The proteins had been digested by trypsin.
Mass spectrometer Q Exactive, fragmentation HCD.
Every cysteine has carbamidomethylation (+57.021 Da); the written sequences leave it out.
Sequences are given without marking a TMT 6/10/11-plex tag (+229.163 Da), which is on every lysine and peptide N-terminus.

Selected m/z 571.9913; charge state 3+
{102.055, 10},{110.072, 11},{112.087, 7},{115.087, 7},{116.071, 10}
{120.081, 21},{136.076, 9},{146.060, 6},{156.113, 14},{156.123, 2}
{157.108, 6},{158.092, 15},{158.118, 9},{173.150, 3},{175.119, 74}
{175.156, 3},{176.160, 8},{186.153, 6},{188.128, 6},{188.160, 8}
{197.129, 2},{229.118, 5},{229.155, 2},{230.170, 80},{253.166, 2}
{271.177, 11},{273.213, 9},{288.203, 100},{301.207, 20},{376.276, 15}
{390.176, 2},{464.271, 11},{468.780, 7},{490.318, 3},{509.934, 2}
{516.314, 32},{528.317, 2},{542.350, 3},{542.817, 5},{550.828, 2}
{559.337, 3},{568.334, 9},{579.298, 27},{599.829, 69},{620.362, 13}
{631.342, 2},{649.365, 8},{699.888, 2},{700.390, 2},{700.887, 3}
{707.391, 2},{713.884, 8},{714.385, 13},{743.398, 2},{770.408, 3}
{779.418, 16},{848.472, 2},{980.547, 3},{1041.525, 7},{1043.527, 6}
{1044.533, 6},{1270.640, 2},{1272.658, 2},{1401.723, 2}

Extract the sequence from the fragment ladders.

The precursor, m/z 571.9913 with charge state 3+, has neutral mass 1712.952 Da.

y series, read from the C-terminus, starting from water plus a proton (19.018):
y1 175.119: +156.101 = R
y2 288.203: +113.084 = L/I
y4 516.314: +228.111 = tentatively D + L/I, or E + V, or M + P, order unknown
y5 631.342: +115.028 = D
The gap from the last y ion to the whole peptide (MH+) is 1082.62, which corresponds to unidentified residues

Here is the b series, read from the N-terminus and starting from a proton (1.007):
b1 301.207: +300.200 = A with the terminal +229.16
b2 464.271: +163.064 = Y
b3 579.298: +115.027 = D

Joining the ladders at b 579.298 and y 631.342: 504.33 = tentatively F + K(+229.16), order unknown

What the steps support is AYD[504.33]D[228.111]LR; they leave the rest open. I and L are not distinguished.

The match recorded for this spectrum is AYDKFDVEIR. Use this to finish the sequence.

- K(tmt)F: calculated 504.326, observed 504.33
- VE: calculated 228.111, observed 228.111
Calculated mass 1712.950 Da; observed 1712.952 Da.

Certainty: near certain
What each peak is: 288.203 (y2) | 230.170 (whole tag) | 175.119 (y1) | 599.829 (b6 2+) | 516.314 (y4) | 579.298 (b3) | 120.081 (immonium F) | 301.207 (b1) | 158.092 (y1-NH3) | 714.385 (b8 2+ 13C) | 620.362 (internal-DKF) | 271.177 (y2-NH3) | 464.271 (b2) | 102.055 (immonium E) | 273.213 (a1) | 568.334 (y7 2+) | 136.076 (immonium Y) | 713.884 (b8 2+) | 649.365 (b7 2+) | 468.780 (b4 2+) | 112.087 (immonium R-NH3) | 157.108 (y1-H2O) | 229.118 (internal-VE) | 559.337 (y7-H2O 2+) | 631.342 (y5)